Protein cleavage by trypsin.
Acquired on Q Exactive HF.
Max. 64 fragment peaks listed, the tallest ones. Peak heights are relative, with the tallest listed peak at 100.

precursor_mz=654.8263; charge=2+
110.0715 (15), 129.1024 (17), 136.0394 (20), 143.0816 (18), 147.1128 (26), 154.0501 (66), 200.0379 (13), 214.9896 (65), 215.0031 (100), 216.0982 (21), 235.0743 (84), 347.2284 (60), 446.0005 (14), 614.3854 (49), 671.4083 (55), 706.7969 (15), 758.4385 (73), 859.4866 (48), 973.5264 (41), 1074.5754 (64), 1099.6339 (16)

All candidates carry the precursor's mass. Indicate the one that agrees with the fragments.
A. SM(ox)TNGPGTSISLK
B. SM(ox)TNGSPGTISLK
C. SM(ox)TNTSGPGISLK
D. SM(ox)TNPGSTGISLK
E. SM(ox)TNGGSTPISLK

The answer is C.

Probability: 0.99
Interpreted peaks: 129.1024 is y1-H2O, 147.1128 is y1, 216.0982 is int(TN), 235.0743 is b2, 347.2284 is y3, 614.3854 is y6, 671.4083 is y7, 758.4385 is y8, 859.4866 is y9, 973.5264 is y10, 1074.5754 is y11